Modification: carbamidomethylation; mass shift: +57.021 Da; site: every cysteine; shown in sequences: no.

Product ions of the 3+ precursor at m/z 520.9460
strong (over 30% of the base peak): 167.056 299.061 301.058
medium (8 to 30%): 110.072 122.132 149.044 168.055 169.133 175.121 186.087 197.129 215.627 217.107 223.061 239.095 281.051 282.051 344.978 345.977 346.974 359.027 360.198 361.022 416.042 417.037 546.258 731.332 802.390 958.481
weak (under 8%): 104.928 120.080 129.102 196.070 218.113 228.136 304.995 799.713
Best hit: VPVVAHGVAGGAGEGQR
Certainty: 90%
Mods: none; Formula: C66H109N23O21; Share of listed intensity explained: 26%; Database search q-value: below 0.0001; Protein: Alanine--tRNA ligase (alaS, P9WFW7); Order not shown by the fragments: V1-P2, V3-H6, G7-V8, G10-A12, G13-E14, G15-Q16
Ion assignments:
110.072	immonium H
169.133	a2
175.121	y1
186.087	AGG internal
197.129	b2
228.136	GVA internal
360.198	y3
546.258	y5
731.332	y8
802.390	y9
958.481	y11

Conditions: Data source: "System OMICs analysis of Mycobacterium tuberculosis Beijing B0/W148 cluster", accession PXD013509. Derived from Mycobacterium tuberculosis. Sample conditions: material: cells; medium: Middlebrook 7H9 with OADC; extract: whole-cell lysate, in-gel trypsin digest. Enzyme: trypsin. Spectrometer: Q Exactive.